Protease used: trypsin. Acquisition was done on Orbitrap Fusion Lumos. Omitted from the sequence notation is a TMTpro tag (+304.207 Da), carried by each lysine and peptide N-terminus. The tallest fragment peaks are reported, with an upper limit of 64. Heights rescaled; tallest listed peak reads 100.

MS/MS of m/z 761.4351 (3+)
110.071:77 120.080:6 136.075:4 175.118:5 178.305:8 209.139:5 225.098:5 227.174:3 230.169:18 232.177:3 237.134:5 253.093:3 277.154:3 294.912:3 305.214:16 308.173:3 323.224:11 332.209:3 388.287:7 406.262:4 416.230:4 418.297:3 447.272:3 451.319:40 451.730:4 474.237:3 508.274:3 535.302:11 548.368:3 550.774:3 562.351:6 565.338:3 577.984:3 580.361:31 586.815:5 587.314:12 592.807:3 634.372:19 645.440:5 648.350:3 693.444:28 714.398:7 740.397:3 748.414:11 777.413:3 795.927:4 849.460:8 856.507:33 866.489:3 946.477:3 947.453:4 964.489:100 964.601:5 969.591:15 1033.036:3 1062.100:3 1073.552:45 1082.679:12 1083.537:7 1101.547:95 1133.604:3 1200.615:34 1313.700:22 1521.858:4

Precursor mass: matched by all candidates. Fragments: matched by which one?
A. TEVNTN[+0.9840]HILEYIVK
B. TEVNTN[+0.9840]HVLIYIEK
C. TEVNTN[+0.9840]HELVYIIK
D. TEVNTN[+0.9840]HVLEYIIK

Answer: B, TEVNTN[+0.9840]HVLIYIEK. b and y ions matched in the spectrum: 8 for A, 15 for B, 8 for C and 12 for D.

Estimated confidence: firm, 99%
Peak identities:
imm. H: 110.071
imm. Y: 136.075
int HV-CO: 209.139
int N[+0.9840]H-CO: 225.098
int LI: 227.174
int HV: 237.134
int N[+0.9840]H: 253.093
int IY: 277.154
whole tag: 305.214
b1: 406.262
y1: 451.319
b2: 535.302
y2-H2O: 562.351
y2: 580.361
b3: 634.372
b9-H2O++: 648.350
y3: 693.444
b4: 748.414
b5: 849.460
y4: 856.507
b6-H2O: 946.477
b6-NH3: 947.453
b6: 964.489
y5: 969.591
a7: 1073.552
y6: 1082.679
b7-H2O: 1083.537
b7: 1101.547
b8: 1200.615
b9: 1313.700